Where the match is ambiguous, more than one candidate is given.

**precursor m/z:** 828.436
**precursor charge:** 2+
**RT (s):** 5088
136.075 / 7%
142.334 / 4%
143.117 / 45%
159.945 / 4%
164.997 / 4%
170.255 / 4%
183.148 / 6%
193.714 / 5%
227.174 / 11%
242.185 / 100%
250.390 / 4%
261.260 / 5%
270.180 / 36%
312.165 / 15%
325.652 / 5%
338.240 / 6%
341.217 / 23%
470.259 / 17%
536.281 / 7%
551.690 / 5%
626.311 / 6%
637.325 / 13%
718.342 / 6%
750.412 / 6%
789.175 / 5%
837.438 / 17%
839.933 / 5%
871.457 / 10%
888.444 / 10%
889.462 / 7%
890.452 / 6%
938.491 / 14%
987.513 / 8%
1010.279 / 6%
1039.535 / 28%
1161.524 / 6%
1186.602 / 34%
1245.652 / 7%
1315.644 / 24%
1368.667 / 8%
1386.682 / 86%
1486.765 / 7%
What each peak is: {"a2": 242.185, "y12": 1386.682, "a1": 143.117, "b2": 270.180, "y10": 1186.602, "y9": 1039.535, "y11": 1315.644, "b3": 341.217, "b4": 470.259, "y7": 837.438, "y8": 938.491, "y5": 637.325, "b8-H2O": 888.444, "y12-H2O": 1368.667, "y4": 536.281, "y6": 750.412}
Plausible peptides:
* (cam)-LVAEFTTSLTNFQK, tentative, 55%
* another sequence or form, tentative, 45%
Measured neutral mass: 1654.857 Da

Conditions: The sample originates from Homo sapiens. Exploratory study of the proteome of neuromelanin granules and the surrounding substantia nigra tissue, isolated by laser microdissection from post-mortem brains of dementia with Lewy bodies cases and healthy controls. Global label-free data-dependent proteomics was validated by targeted parallel reaction monitoring. The proteins were cleaved with trypsin. Instrument: Orbitrap Fusion Lumos; fragmentation: HCD.